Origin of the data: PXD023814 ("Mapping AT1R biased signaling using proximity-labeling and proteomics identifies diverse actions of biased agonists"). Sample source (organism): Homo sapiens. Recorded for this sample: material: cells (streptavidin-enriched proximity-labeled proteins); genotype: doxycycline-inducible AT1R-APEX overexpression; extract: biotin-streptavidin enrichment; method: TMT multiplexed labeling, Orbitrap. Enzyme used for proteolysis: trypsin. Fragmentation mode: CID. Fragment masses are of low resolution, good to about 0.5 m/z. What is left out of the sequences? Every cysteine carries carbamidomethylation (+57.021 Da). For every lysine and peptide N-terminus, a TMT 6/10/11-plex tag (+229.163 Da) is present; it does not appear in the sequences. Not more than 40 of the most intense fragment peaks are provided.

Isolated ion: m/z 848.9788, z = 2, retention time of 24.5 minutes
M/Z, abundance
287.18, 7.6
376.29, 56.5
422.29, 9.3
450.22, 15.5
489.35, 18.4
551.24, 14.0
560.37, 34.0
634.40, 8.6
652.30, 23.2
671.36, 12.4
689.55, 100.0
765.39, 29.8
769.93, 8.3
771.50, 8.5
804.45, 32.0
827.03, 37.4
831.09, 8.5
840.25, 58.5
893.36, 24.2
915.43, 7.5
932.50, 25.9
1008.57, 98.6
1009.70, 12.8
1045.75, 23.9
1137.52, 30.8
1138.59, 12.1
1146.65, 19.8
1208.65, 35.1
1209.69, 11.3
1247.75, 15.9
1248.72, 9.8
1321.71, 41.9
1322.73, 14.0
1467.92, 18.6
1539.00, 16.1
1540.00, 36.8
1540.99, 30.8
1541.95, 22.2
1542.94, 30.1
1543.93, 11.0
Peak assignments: 376.29 (y1); 489.35 (y2); 560.37 (y3); 689.55 (y4); 804.45 (y5); 932.50 (y6); 1045.75 (y7); 1146.65 (y8); 1247.75 (y9); 287.18 (b1); 450.22 (b2); 551.24 (b3); 652.30 (b4); 765.39 (b5); 893.36 (b6); 1008.57 (b7); 1137.52 (b8); 1208.65 (b9); 1321.71 (b10); 671.36 (y4-H2O); 915.43 (y6-NH3); 634.40 (b4-H2O); 422.29 (a2); 840.25 (prec-H2O(2+)); 1009.70 (b7 13C); 1138.59 (b8 13C); 1209.69 (b9 13C); 1248.72 (y9 13C); 1322.73 (b10 13C)
Rank 1: GYTTLQDEAIK (0.99)
Mods: only the fixed ones
Intensity explained: 78%
Bond coverage: 10 of 10
Protein: Unconventional myosin-X (MYO10, Q9HD67)
Measured neutral mass: 1695.943 Da